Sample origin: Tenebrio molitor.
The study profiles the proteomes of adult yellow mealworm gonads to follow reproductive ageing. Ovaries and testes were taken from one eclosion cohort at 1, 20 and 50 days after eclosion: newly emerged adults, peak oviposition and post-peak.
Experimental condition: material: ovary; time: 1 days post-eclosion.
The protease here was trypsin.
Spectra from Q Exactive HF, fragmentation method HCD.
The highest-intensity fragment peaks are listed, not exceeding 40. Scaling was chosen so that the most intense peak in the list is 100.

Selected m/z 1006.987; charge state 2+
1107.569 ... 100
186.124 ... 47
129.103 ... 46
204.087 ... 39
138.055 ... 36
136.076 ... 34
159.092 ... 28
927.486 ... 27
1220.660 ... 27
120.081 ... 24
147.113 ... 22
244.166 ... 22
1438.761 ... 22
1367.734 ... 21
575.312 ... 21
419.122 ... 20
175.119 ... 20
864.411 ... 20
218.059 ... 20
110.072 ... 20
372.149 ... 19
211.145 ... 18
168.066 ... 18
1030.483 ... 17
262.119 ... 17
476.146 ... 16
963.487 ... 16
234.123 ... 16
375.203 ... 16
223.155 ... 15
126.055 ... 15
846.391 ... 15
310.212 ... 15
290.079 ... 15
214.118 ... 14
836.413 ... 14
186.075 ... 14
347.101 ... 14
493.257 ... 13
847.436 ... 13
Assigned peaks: y1 +K = 147.113; y2 +P = 244.166; y11 = 1107.569; y12 +L = 1220.660; y13 +F = 1367.734; y14 +A = 1438.761; b2 +GC[Carbamidomethyl] = 218.059; b3 +E = 347.101; b4 +E = 476.146; y1-H2O = 129.103; int(C[Carbamidomethyl]EE) = 419.122; immonium F = 120.081; immonium Y = 136.076
Sequence: GC[Carbamidomethyl]EEVAFLPYSSGTTGLPK
Probability: 0.99
Alternatives: none close
Mods: carbamidomethylation on C2 | Molecular formula: C89H137N21O30S | Bonds covered: 9 of 18 | From protein: Luciferin 4-monooxygenase (GEV33_008990, A0A8J6L9G1) | Protein positions: 210-228 | Taxon: Tenebrio molitor | Observed mass: 2011.959 Da | Order taken from the database: G1-C2, P9-L17